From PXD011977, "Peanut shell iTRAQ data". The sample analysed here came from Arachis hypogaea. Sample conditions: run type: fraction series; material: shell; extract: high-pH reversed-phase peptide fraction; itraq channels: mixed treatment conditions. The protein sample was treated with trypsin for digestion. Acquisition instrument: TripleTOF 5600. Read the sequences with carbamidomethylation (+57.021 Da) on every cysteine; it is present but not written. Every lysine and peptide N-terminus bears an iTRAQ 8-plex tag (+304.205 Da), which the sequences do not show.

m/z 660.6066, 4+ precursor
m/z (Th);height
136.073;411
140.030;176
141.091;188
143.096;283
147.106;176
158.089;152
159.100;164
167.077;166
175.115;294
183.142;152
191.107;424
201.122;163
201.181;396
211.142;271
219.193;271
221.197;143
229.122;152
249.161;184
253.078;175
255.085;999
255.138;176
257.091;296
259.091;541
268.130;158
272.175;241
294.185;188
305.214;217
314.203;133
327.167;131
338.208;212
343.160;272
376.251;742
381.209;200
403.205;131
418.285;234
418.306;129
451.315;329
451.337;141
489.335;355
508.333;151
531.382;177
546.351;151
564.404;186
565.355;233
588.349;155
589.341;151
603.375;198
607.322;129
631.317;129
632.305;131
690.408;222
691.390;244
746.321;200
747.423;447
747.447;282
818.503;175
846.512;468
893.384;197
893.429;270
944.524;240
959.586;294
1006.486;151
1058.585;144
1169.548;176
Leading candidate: AIGGSGVLISPLTYIFDEETPR
How sure: 0.99
PTMs: only the fixed ones | Calculated monoisotopic mass: 2638.4161 Da | Precursor error: -7.1 ppm | Measured neutral mass: 2638.397 Da | Order not fixed by the main ion series: I9-T13, E18-T20, P21-R22
Fragment assignments: 136.073 = imm Y; 158.089 = y1-NH3; 272.175 = y2; 305.214 = cleaved tag; 376.251 = b1; 489.335 = b2; 546.351 = b3; 603.375 = b4; 631.317 = y5; 690.408 = b5; 746.321 = y6; 747.423 = b6; 818.503 = a7; 846.512 = b7; 893.384 = y7; 959.586 = b8; 1006.486 = y8; 1169.548 = y9